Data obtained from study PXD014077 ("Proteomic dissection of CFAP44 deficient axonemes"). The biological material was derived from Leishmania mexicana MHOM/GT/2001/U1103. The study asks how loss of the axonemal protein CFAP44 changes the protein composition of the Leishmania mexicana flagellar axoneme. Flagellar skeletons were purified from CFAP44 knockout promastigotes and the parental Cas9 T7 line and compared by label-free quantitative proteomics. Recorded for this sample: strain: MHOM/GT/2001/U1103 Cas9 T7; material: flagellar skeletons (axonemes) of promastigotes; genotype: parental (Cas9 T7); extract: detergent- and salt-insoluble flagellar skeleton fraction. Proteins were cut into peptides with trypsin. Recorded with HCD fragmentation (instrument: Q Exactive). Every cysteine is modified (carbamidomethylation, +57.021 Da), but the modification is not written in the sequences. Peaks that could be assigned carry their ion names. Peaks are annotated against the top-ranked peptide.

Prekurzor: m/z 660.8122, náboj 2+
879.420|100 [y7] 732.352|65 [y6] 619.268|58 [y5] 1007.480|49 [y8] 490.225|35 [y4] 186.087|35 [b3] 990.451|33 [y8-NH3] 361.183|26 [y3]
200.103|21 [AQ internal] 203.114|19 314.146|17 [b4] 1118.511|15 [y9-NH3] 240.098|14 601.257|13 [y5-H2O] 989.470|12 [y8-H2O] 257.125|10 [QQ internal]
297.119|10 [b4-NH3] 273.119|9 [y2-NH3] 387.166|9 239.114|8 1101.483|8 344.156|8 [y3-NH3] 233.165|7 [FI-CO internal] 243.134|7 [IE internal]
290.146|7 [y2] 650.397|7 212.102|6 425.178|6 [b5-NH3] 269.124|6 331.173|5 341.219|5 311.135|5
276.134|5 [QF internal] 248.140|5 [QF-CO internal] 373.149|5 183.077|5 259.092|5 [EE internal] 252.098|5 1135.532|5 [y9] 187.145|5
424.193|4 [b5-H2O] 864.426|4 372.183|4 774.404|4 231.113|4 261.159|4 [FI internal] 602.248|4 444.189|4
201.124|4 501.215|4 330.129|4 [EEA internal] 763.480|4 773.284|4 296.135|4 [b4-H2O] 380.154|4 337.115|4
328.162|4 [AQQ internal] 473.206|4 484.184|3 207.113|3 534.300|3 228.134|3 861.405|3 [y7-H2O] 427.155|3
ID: GGAQQFIEEADR [0.99]
Mods: none
Formula: C55H85N17O21
Precursor mass error: -0.6 ppm
Protein match: T-complex protein 1 subunit eta (LMXM_34_3860, E9B6R4)
Location: 374-385
Protein's organism: Leishmania mexicana